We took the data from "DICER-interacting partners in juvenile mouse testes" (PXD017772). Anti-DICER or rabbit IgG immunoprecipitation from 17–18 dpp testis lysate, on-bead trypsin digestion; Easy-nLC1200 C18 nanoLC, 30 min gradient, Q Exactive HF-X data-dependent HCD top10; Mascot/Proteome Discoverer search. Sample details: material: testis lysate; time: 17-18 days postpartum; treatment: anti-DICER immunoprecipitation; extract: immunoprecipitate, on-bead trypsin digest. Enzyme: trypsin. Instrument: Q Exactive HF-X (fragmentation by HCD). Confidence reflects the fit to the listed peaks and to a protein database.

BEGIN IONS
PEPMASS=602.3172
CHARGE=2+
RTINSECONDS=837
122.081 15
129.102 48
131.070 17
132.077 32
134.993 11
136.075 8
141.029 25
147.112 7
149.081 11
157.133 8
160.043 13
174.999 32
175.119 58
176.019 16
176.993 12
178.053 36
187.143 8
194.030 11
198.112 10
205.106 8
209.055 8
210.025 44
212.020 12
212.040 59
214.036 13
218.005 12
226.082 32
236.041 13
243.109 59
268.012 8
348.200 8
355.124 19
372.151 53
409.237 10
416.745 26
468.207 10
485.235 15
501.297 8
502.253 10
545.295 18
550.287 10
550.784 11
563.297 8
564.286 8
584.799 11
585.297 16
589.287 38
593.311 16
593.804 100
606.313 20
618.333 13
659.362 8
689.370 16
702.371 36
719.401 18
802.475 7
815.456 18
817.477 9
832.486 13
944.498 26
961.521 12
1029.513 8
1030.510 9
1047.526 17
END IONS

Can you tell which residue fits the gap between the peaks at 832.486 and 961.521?
A gap of 129.035 fits glutamate (E), residue mass 129.043.

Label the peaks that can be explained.
ion	m/z
y1	175.119
y5	606.313
y6	719.401
y7	832.486
y7(2+)	416.745
y8	961.521
y9(2+)	545.295
b2	243.109
b3	372.151
b4	485.235
b9	1029.513
y4-17	502.253
y5-17	589.287
y6-17	702.371
y7-17	815.456
y8-17	944.498
b2-17	226.082
b3-17	355.124
b4-17	468.207
precursor-18(2+)	593.311
precursor-17(2+)	593.804
b9 isotope	1030.510

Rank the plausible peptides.
NQELLSMGRR
How sure: 0.99
Other candidates: none in contention

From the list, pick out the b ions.
b2, b3, b4 and b9.

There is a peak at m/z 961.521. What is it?
m/z 961.521 is due to y8, that is, the last 8 residues (ELLSMGRR), charge 1+.

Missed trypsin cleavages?
Yes, 1; the enzyme did not cut after R9.